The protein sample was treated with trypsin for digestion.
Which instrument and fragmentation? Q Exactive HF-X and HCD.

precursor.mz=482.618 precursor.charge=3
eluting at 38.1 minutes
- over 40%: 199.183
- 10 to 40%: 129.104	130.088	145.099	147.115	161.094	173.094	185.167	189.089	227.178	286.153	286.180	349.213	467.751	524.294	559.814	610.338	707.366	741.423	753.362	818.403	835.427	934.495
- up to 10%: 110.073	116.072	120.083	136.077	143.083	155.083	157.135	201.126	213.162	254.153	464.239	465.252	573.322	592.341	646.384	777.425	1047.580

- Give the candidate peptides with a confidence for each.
  LITAIVQDKDTTK [very strong, 99%]

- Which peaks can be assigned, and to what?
  * 199.183 = a2
* 610.338 = y11 2+
* 934.495 = y8
* 173.094 = int. TA
* 129.104 = y1-H2O
* 286.180 = int. ITA
* 524.294 = y9 2+
* 835.427 = y7
* 147.115 = y1
* 227.178 = b2
* 145.099 = int. TA-CO
* 467.751 = y8 2+
* 185.167 = int. IV-CO
* 707.366 = y6
* 559.814 = y10 2+
* 130.088 = y1-NH3
* 818.403 = y7-NH3
* 349.213 = y3
* 155.083 = int. TA-H2O
* 213.162 = int. IV
* 592.341 = y5
* 1047.580 = y9
* 116.072 = y2-NH3 2+
* 464.239 = y4

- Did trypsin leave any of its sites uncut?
  Count: 1. Location: after K9.